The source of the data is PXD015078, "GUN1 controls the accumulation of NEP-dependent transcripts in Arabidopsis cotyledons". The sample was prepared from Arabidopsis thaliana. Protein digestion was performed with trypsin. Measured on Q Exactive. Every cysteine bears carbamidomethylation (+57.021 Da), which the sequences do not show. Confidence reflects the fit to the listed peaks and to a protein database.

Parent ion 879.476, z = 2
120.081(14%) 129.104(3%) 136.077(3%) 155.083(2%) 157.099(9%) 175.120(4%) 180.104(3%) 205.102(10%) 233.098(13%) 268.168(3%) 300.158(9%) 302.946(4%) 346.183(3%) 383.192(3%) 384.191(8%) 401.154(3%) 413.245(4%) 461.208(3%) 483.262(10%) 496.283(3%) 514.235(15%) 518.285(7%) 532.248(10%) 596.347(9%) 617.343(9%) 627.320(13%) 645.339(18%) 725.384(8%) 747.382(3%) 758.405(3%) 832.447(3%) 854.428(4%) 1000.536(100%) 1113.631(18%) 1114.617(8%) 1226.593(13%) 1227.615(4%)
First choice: TMLDALIPASQVLEEK
Conf.: firm
Other candidates: -
PTMs: none
Chemical formula: C77H132N18O26S
Share of listed intensity explained: 75%
Peak annotations:
518.285  y4
617.343  y5 +V
832.447  y7 +SQ
1000.536  y9 +PA
1113.631  y10 +I
233.098  b2 +TM
346.183  b3 +L
461.208  b4 +D
532.248  b5 +A
645.339  b6 +L
758.405  b7 +I
129.104  y1-18
514.235  b5-18
627.320  b6-18
205.102  a2
300.158  internal LDA
384.191  internal PASQ
413.245  internal LDAL
483.262  internal PASQV
596.347  internal PASQVL